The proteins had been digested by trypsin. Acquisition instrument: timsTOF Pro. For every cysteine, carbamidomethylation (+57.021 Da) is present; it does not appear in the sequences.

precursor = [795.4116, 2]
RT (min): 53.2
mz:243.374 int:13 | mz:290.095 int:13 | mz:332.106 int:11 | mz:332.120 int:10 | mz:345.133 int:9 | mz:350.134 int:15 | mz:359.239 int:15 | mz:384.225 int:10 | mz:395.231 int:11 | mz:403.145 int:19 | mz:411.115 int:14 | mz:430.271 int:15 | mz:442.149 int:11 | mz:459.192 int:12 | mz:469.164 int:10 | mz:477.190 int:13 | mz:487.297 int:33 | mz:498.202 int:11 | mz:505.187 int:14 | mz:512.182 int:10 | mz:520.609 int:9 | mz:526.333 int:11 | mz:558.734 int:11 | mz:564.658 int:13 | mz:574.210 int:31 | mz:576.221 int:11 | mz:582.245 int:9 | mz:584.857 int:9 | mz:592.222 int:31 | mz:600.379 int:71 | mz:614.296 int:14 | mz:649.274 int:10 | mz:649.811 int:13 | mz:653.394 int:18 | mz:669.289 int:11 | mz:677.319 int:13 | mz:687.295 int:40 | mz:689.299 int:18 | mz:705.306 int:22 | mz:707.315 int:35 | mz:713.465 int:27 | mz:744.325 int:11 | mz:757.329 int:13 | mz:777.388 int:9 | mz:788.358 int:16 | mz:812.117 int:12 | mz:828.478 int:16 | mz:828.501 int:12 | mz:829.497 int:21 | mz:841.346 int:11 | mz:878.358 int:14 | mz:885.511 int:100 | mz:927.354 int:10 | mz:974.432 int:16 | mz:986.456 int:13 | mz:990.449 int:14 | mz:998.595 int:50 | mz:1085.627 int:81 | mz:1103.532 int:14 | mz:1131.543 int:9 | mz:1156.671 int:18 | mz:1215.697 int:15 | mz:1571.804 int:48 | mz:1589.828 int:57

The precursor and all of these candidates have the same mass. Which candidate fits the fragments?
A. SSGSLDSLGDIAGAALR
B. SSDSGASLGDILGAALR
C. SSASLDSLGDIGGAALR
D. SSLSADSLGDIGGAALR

B, which is SSDSGASLGDILGAALR. b and y ions with a match: 4 for A, 16 for B, 4 for C and 4 for D.

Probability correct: 0.99
Peak labels: 290.095 is b3 | 359.239 is y3 | 430.271 is y4 | 477.190 is a6 | 487.297 is y5 | 505.187 is b6 | 574.210 is b7-H2O | 592.222 is b7 | 600.379 is y6 | 687.295 is b8-H2O | 705.306 is b8 | 713.465 is y7 | 744.325 is b9-H2O | 828.501 is y8 | 885.511 is y9 | 990.449 is b11 | 998.595 is y10 | 1085.627 is y11 | 1103.532 is b12 | 1156.671 is y12